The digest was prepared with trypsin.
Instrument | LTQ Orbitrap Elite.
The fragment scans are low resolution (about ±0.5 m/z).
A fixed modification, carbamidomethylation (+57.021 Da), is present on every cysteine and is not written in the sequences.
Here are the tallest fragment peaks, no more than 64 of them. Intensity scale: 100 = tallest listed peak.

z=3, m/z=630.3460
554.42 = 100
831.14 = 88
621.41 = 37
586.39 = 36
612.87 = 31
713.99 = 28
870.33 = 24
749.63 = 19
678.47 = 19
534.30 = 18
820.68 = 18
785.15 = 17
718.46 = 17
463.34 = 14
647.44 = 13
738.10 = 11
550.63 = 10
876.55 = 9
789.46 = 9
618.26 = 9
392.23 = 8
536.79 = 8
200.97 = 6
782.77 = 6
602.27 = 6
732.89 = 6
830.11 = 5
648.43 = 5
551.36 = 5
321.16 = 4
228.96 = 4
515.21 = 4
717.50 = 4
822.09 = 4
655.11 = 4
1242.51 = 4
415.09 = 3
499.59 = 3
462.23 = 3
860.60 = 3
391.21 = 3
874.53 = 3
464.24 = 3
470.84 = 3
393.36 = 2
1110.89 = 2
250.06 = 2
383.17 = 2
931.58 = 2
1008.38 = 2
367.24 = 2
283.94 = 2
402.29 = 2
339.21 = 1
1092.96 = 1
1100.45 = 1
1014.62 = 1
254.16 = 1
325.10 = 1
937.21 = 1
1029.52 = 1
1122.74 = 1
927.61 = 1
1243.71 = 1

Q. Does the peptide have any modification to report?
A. Yes; a SILAC label on K21.

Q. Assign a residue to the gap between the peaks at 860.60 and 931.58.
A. It works out to 70.98, which fits alanine (A) (residue mass 71.04).

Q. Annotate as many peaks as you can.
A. 321.16 -> y3+ +AVK[Label:2H(4)]; 392.23 -> y4+ +A; 463.34 -> y5+ +A; 534.30 -> y6+ +A; 647.44 -> y7+ +L; 718.46 -> y8+ +A; 789.46 -> y9+ +A; 860.60 -> y10+ +A; 931.58 -> y11+ +A; 738.10 -> y17++; 831.14 -> y19++ +GE; 228.96 -> b2+ +DI; 415.09 -> b4+ +GE; 1029.52 -> b11+; 515.21 -> b11++; 550.63 -> b12++ +A; 586.39 -> b13++ +A; 1242.51 -> b14+ +A; 621.41 -> b14++; 678.47 -> b15++ +L; 713.99 -> b16++ +A; 749.63 -> b17++ +A; 785.15 -> b18++ +A; 820.68 -> b19++ +A; 822.09 -> y19-H2O++; 470.84 -> b10-H2O++; 612.87 -> b14-H2O++; 870.33 -> b9-NH3+ or b20++; 393.36 -> y4+ isotope; 464.24 -> y5+ isotope; 648.43 -> y7+ isotope

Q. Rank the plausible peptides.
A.
#1 DIGEGNLSTAAAAALAAAAVK[Label:2H(4)], probability 0.99